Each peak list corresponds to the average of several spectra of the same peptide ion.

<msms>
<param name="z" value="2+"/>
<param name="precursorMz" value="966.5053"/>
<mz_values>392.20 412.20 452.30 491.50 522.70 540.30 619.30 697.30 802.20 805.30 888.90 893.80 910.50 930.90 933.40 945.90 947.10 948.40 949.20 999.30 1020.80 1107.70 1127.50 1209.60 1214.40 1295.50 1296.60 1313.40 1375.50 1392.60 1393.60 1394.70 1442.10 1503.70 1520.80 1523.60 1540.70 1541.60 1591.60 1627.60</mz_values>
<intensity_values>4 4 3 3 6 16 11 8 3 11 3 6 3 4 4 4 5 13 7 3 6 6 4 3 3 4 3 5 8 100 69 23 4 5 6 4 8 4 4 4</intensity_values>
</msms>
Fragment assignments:
- y4, 392.20
- y8, 805.30
- y9, 933.40
- y14, 1392.60
- y14++, 697.30
- y15, 1520.80
- y16, 1591.60
- y19++, 930.90
- b5, 412.20
- b6, 540.30
- b11, 999.30
- b12, 1127.50
- b13, 1214.40
- b14, 1313.40
- b16, 1540.70
- b17, 1627.60
- y14-NH3, 1375.50
- y15-NH3, 1503.70
- b16-NH3, 1523.60
- y6 or b7-H2O, 619.30
- y14 M+1, 1393.60
- b16 M+1, 1541.60
Best hit: AGLVAQPSTSSQSVQVSGTK, probability 99%
Modified residues: none
Chemical formula: C80H138N24O31
Residues the ladder does not order: G2-V4, P7-S11, Q15-V16, G18-K20

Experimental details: The biological material was derived from Rattus norvegicus. Fragment ions were generated by CID. MS2 resolution: low (0.5 m/z tolerance).